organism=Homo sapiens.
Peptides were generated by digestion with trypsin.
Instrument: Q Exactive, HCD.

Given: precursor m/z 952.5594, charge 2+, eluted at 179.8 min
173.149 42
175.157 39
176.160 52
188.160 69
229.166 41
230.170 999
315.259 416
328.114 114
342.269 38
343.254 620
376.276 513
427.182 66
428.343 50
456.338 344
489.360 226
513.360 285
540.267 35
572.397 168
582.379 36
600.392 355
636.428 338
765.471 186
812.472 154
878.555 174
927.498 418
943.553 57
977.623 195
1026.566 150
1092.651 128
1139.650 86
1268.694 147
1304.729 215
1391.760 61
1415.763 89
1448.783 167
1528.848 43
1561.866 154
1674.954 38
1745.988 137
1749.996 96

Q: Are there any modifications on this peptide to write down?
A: Yes, specifically a TMT 6/10/11-plex tag on the N-terminus and a TMT 6/10/11-plex tag on K13.

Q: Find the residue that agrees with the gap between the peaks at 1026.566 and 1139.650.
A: Here the gap is 113.084, a match for leucine or isoleucine (L/I) with its residue mass of 113.084.

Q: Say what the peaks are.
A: 376.276 [y(1)]; 489.360 [y(2)]; 636.428 [y(3)]; 765.471 [y(4)]; 878.555 [y(5)]; 977.623 [y(6)]; 1092.651 [y(7)]; 1304.729 [y(9)]; 1391.760 [y(10)]; 1448.783 [y(11)]; 1561.866 [y(12)]; 343.254 [b(1)]; 456.338 [b(2)]; 513.360 [b(3)]; 600.392 [b(4)]; 812.472 [b(6)]; 927.498 [b(7)]; 1026.566 [b(8)]; 1139.650 [b(9)]; 1268.694 [b(10)]; 1415.763 [b(11)]; 1528.848 [b(12)]; 582.379 [b(4)-H2O]; 315.259 [a(1)]; 428.343 [a(2)]; 572.397 [a(4)]; 943.553 [precursor-H2O++]; 328.114 [PDD internal]; 427.182 [PDDV internal]; 540.267 [PDDVL internal]; 230.170 [intact tag]

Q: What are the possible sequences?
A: [+229.1629]-ILGSPDDVLEFLK[+229.1629], very high, 99%